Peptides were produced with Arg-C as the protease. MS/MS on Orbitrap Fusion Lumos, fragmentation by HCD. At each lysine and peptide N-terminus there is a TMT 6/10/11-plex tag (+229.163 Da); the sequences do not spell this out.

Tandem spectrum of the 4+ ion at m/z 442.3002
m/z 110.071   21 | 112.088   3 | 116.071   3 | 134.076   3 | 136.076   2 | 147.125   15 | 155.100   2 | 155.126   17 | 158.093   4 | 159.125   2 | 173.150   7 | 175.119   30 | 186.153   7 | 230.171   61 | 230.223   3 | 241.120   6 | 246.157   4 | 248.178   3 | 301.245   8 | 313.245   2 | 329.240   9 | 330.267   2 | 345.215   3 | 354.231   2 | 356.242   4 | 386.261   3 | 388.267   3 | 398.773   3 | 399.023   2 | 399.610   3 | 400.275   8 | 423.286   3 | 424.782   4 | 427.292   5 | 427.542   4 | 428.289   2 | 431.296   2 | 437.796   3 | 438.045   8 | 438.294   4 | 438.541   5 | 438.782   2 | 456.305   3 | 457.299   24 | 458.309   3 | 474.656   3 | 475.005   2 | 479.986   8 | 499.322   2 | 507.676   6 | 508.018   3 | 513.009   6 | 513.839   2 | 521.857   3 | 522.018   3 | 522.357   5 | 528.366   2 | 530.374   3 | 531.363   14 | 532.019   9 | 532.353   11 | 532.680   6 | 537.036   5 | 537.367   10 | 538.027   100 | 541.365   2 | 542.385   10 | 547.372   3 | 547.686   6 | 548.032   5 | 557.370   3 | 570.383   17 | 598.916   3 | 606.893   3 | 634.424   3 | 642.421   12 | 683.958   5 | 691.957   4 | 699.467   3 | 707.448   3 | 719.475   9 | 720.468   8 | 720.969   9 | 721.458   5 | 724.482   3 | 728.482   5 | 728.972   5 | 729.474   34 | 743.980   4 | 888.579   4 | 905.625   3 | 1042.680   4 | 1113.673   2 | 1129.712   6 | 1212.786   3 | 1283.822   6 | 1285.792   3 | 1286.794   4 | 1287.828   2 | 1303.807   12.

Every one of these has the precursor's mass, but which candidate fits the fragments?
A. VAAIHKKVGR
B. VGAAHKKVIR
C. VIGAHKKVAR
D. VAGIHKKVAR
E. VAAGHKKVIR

D = VAGIHKKVAR.

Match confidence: 99%
Identified fragments:
y1	175.119
y2	246.157
y5 2+	530.374
y6 3+	399.610
y8 2+	683.958
y8 3+	456.305
y9 2+	719.475
y9 3+	479.986
b1	329.240
b2	400.275
b3	457.299
b4	570.383
b5	707.448
b5 2+	354.231
b7 3+	474.656
b8 3+	507.676
b9 3+	531.363
y1-NH3	158.093
y5-NH3 2+	521.857
b5-H2O 2+	345.215
a1	301.245
a4	542.385
p-H2O 4+	437.796
p-NH3 4+	438.045
Imm-H	110.071
Imm-R-NH3	112.088
tag ion	230.171
p-NH3 4+ isotope	438.294
p-NH3 4+ 2nd isotope	438.541